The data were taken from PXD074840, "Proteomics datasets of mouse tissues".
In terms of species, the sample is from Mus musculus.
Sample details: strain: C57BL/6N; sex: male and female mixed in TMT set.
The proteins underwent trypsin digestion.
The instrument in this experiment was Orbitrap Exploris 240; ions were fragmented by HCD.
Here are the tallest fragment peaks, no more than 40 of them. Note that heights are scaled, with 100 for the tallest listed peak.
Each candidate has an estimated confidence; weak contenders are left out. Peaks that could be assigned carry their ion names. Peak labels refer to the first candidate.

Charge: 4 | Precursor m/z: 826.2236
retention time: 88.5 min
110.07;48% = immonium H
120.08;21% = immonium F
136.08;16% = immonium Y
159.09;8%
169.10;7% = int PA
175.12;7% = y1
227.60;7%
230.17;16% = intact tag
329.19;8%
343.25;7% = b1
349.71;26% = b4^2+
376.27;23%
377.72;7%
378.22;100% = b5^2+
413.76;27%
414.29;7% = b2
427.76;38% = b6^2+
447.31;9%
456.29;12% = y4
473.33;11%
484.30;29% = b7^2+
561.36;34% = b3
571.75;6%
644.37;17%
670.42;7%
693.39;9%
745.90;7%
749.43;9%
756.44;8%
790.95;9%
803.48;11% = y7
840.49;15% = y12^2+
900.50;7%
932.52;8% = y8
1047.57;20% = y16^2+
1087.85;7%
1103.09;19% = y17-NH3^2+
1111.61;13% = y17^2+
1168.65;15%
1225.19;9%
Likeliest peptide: [+229.1629]-LAFHGVLLQGLEDK[+229.1629]NYIESFLPALR
ID confidence: 0.99
Also possible: none
Modified residues: a TMT 6/10/11-plex tag on the N-terminus and a TMT 6/10/11-plex tag on K14
Theoretical neutral mass: 3300.8640 Da
Matched intensity: 68%
Backbone bonds with an ion: 14 of 24
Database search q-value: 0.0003
Protein: Selenocysteine-specific elongation factor (Eefsec, Q9JHW4)
Observed mass: 3300.865 Da